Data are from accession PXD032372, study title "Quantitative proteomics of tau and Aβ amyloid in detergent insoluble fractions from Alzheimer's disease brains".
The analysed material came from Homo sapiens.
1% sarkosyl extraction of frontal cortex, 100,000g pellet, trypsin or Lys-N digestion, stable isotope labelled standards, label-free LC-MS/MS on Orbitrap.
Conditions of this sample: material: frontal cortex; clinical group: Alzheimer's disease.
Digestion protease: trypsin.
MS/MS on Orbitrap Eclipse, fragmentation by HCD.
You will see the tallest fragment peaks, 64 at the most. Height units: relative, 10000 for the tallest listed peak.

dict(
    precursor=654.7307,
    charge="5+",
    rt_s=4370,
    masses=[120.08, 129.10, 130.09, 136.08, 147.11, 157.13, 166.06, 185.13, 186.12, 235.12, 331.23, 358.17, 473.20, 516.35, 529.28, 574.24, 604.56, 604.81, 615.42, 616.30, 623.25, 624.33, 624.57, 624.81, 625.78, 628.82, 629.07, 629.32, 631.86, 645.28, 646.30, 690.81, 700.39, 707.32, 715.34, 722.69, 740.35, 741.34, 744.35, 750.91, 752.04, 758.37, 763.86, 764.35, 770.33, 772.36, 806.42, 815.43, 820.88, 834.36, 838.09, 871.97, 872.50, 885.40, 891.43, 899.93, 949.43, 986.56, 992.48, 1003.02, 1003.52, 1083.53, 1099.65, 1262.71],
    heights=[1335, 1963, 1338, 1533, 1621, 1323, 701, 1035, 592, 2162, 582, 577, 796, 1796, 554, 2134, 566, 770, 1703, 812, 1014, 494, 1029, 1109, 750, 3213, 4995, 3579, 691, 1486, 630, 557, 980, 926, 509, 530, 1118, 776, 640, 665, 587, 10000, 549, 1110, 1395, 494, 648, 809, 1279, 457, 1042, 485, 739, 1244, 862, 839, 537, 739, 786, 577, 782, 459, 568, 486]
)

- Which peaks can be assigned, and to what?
  147.11 [y1], 331.23 [y3], 516.35 [y4], 615.42 [y5], 986.56 [y8], 1099.65 [y9], 1262.71 [y10], 631.86 [y10²⁺], 700.39 [y11²⁺], 750.91 [y12²⁺], 815.43 [y13²⁺], 871.97 [y14²⁺], 1003.02 [y16²⁺], 838.09 [y20³⁺], 185.13 [b2], 758.37 [b7], 992.48 [b9], 690.81 [b12²⁺], 764.35 [b13²⁺], 820.88 [b14²⁺], 885.40 [b15²⁺], 129.10 [y1-H2O], 130.09 [y1-NH3], 806.42 [y13-H2O²⁺], 740.35 [b7-H2O], 741.34 [b7-NH3], 157.13 [a2], 235.12 [internal PH], 358.17 [internal DKN], 473.20 [internal DKND], 770.33 [internal PHLC(cam)DF], 120.08 [immonium F], 136.08 [immonium Y], 1003.52 [y16²⁺ isotope]

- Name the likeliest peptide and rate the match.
  LATDKNDPHLC(cam)DFIETHYLNEQVK(cam)AIK
Reliability: 0.90
Alternative assignments: nothing close

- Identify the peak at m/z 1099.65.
  m/z 1099.65 represents y9, namely the last 9 residues (LNEQVKAIK), charge 1+.

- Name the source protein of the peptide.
  Ferritin heavy chain (FTH1, P02794), residues 121 to 147.

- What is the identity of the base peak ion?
  Peak m/z 758.37 -> b7: the first 7 residues (LATDKND), charge 1+.

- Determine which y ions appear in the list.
  y1, y3, y4, y5, y8, y9, y10, y11, y12, y13, y14, y16 and y20.